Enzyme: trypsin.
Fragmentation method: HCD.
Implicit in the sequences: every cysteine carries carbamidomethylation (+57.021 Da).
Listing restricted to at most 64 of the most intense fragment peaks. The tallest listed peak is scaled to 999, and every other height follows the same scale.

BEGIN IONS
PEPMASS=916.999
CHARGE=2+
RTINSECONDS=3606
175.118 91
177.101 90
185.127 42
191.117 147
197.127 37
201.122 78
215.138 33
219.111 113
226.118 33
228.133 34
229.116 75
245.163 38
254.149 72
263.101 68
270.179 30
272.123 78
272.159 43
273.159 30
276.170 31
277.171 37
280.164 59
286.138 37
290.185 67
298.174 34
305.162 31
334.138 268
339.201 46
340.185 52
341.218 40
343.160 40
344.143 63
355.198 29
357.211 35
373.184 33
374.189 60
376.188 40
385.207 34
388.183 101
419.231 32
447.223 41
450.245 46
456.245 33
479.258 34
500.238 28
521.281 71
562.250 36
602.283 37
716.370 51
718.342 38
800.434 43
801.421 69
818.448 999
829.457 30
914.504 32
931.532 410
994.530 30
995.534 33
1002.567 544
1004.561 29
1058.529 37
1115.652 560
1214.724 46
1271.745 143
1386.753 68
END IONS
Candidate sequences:
- AFDLDGVLALPSIAGAFR (99%)
Formula: C85H133N21O24; Theoretical neutral mass: 1831.9832 Da; Bonds covered: 12 of 17; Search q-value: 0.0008; Measured neutral mass: 1831.983 Da; Termini: one end was not made by the enzyme; Residues whose order the peaks leave open: A1-F2, P11-I13, G15-F17
Peaks accounted for:
| m/z | ion |
|---|---|
| 175.118 | y1 |
| 185.127 | int(LA) |
| 191.117 | a2 |
| 201.122 | int(SI) |
| 219.111 | b2 |
| 229.116 | int(DL) |
| 254.149 | int(SIA-H2O) |
| 263.101 | int(FD) |
| 270.179 | int(GVL) |
| 272.123 | int(DGV) |
| 272.159 | int(SIA) |
| 280.164 | int(LPS-H2O) |
| 286.138 | int(LDG) |
| 298.174 | int(LPS) |
| 305.162 | y2-NH3 |
| 334.138 | b3 |
| 341.218 | int(GVLA) |
| 344.143 | int(DLD) |
| 376.188 | int(FDL) |
| 385.207 | int(LDGV) |
| 447.223 | b4 |
| 450.245 | y4 |
| 521.281 | y5 |
| 562.250 | b5 |
| 718.342 | b7 |
| 800.434 | y8-H2O |
| 801.421 | y8-NH3 |
| 818.448 | y8 |
| 914.504 | y9-NH3 |
| 931.532 | y9 |
| 1002.567 | y10 |
| 1115.652 | y11 |
| 1214.724 | y12 |
| 1271.745 | y13 |
| 1386.753 | y14 |